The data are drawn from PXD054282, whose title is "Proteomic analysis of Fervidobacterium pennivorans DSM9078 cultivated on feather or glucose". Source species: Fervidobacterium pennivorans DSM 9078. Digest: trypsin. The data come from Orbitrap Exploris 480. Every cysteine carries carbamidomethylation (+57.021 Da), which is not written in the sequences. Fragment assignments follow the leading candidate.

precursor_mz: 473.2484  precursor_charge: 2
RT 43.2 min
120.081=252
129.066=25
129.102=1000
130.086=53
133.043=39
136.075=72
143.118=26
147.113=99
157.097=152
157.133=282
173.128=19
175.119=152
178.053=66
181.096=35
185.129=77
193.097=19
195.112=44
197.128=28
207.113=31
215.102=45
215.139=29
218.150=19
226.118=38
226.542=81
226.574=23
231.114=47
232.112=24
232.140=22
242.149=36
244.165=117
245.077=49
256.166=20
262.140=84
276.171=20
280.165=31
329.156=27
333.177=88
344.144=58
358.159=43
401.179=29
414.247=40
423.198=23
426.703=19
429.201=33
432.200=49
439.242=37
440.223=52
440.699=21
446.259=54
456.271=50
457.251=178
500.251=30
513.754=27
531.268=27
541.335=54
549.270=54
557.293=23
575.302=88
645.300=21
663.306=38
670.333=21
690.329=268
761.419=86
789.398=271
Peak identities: 147.113 (y1); 262.140 (y2); 333.177 (y3); 446.259 (y4); 575.302 (y5); 690.329 (y6); 789.398 (y7); 157.097 (b2); 256.166 (b3); 130.086 (y1-NH3); 557.293 (y5-H2O); 129.102 (a2); 157.133 (int LA-CO); 185.129 (int LA); 215.102 (int VD); 245.077 (int DE); 344.144 (int VDE); 358.159 (int DEL)
Possible sequences:
1. GVVDELADK | 0.99
Modified residues: none
Calculated mass: 944.4815 Da
Explained intensity: 55%
Backbone bonds with an ion: 7 of 8
Protein match: D-Lysine 5,6-aminomutase alpha subunit (Ferpe_0545, H9UAZ0)
Organism: Fervidobacterium pennivorans
Precursor neutral mass: 944.482 Da
Residues the ladder does not order: G1-V2